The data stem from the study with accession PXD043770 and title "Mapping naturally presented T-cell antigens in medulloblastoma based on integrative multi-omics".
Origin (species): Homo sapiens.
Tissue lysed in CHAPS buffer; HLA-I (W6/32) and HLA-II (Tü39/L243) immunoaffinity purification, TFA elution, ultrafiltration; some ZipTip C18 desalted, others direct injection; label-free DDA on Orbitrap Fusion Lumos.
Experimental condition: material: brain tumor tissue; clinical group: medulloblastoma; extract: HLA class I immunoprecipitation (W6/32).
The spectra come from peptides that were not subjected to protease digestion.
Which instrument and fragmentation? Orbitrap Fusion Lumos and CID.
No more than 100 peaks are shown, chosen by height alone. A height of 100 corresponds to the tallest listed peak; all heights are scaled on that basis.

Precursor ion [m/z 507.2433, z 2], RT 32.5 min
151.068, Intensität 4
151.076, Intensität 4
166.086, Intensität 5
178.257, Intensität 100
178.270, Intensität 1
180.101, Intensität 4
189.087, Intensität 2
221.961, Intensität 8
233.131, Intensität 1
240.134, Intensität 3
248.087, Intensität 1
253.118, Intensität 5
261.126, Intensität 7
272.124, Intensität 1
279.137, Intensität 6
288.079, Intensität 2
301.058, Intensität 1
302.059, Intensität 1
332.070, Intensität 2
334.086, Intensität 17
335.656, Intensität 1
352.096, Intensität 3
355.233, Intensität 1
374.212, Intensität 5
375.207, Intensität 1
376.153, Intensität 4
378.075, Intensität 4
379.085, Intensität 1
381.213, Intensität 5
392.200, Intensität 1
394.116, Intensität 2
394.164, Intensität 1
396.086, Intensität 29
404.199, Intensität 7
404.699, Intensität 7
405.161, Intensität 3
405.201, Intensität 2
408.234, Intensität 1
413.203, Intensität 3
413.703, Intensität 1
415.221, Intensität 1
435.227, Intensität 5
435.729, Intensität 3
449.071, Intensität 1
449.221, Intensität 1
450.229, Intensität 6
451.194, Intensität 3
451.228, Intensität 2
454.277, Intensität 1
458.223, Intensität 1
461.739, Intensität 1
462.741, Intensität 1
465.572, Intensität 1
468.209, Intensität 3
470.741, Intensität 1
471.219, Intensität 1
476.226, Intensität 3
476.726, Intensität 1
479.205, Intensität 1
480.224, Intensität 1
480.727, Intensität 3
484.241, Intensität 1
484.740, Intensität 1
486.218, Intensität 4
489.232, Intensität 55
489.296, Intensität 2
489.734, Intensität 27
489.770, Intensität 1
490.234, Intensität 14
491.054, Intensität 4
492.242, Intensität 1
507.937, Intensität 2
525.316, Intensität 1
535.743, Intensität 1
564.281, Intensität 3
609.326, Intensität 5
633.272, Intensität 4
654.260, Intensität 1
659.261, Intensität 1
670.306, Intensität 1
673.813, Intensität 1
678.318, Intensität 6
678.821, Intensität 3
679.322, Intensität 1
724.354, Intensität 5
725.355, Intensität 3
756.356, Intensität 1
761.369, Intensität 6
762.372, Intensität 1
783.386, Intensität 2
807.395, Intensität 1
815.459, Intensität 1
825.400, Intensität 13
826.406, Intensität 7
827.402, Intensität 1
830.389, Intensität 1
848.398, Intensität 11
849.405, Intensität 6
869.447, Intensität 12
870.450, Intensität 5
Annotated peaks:
y1+: 166.086
y2+: 253.118
y3+: 381.213
y5+: 609.326
y6+: 724.354
y7+: 825.400
y7++: 413.203
b2+: 189.087
b4+: 405.161
b6+: 633.272
b7+: 761.369
b8+: 848.398
y4-H2O+: 492.242
y7-H2O+: 807.395
y7-H2O++: 404.199
b3-H2O+: 272.124
b5-H2O+: 486.218
b8-H2O+: 830.389
y7-H2O++ isotope: 404.699
y7-H2O++ 2nd isotope: 405.201
y7++ isotope: 413.703
y6+ isotope: 725.355
b7+ isotope: 762.372
y7+ isotope: 826.406
y7+ 2nd isotope: 827.402
b8+ isotope: 849.405
Interpretation: STTDVEKSF, confident, 99%
Modifications: none
Monoisotopic mass: 1012.4713 Da
Matched intensity: 22%
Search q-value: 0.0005
Protein: Programmed cell death protein 4 (PDCD4, Q53EL6)
Species: Homo sapiens